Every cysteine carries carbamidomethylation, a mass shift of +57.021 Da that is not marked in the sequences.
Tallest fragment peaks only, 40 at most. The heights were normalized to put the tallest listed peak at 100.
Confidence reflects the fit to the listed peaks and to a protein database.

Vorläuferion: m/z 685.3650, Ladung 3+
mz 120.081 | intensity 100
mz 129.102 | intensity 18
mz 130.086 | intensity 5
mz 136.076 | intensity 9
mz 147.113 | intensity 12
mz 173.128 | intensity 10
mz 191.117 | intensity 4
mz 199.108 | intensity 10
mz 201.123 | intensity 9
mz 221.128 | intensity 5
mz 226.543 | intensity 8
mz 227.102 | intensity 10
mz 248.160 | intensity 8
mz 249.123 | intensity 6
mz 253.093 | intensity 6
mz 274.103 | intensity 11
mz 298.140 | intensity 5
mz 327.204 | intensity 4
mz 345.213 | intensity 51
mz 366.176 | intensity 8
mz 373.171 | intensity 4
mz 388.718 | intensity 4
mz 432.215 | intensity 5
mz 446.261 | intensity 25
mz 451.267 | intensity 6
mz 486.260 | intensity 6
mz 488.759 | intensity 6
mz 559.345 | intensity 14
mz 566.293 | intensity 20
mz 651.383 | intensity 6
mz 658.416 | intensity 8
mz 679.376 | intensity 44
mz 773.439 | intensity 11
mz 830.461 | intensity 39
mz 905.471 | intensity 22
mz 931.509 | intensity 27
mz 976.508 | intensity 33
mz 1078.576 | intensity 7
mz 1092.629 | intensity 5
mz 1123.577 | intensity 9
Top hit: SILHDLPEAFTGDVITPTK
Probability correct: 99%
Other possibilities: none in contention
Modified residues: none; Molecular formula: C93H148N22O30; Mass error: -0.0 ppm; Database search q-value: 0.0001; Species: Fervidobacterium pennivorans; Observed mass: 2053.073 Da
Fragment annotation: 120.081 [imm(F)], 345.213 [y3], 679.376 [b6], 830.461 [y8], 976.508 [b9], 931.509 [y9], 446.261 [y4], 905.471 [b8], 566.293 [b5], 129.102 [y1-H2O], 559.345 [y5], 147.113 [y1], 274.103 [internal TGD], 773.439 [y7], 227.102 [internal PE], 173.128 [a2], 199.108 [internal TP], 201.123 [b2], 1123.577 [b10], 658.416 [y6], 366.176 [internal LHD], 248.160 [y2], 1078.576 [y10], 451.267 [b4], 651.383 [a6], 249.123 [internal FT], 253.093 [internal HD], 488.759 [b9^2+], 221.128 [internal FT-CO], 298.140 [internal PEA], 130.086 [y1-NH3], 373.171 [internal TGDV], 388.718 [b7^2+], 327.204 [y3-H2O]

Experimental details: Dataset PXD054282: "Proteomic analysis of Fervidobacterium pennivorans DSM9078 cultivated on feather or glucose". The sample was prepared from Fervidobacterium pennivorans DSM 9078. Experimental condition: strain: DSM 9078; genome: CP003260. The proteins underwent trypsin digestion. MS/MS acquired on Orbitrap Exploris 480.